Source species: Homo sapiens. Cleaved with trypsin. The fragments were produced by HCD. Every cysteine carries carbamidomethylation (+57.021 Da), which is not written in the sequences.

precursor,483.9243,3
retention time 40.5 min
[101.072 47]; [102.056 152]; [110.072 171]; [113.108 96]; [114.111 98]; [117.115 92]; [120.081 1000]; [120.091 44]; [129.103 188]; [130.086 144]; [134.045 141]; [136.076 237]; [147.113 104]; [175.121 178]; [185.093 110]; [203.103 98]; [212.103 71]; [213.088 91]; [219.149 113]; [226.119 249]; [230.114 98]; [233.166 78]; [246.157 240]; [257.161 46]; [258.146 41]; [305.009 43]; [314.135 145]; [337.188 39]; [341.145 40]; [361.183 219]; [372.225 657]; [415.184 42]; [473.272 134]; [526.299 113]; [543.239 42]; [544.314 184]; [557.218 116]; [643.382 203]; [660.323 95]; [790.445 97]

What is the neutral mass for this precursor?
It comes to 1448.751 Da, via (m/z − 1.00728) × 3.

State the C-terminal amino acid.
Lysine (K)

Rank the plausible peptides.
{"TTETQVFVATPQK": "99%"}

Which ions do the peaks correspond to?
101.072 -> immonium Q, 102.056 -> immonium E, 120.081 -> immonium F, 129.103 -> y(1)-H2O, 130.086 -> y(1)-NH3, 147.113 -> y(1), 185.093 -> b(2)-H2O, 203.103 -> b(2), 212.103 -> TQ-H2O internal, 226.119 -> PQ internal, 230.114 -> TQ internal, 257.161 -> y(2)-H2O, 258.146 -> y(2)-NH3, 314.135 -> b(3)-H2O, 372.225 -> y(3), 415.184 -> b(4)-H2O, 473.272 -> y(4), 526.299 -> y(5)-H2O, 543.239 -> b(5)-H2O, 544.314 -> y(5), 643.382 -> y(6), 660.323 -> b(6), 790.445 -> y(7)

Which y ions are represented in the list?
y1, y3, y4, y5, y6 and y7.

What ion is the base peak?
That peak, m/z 120.081, is immonium F: the immonium ion of phenylalanine.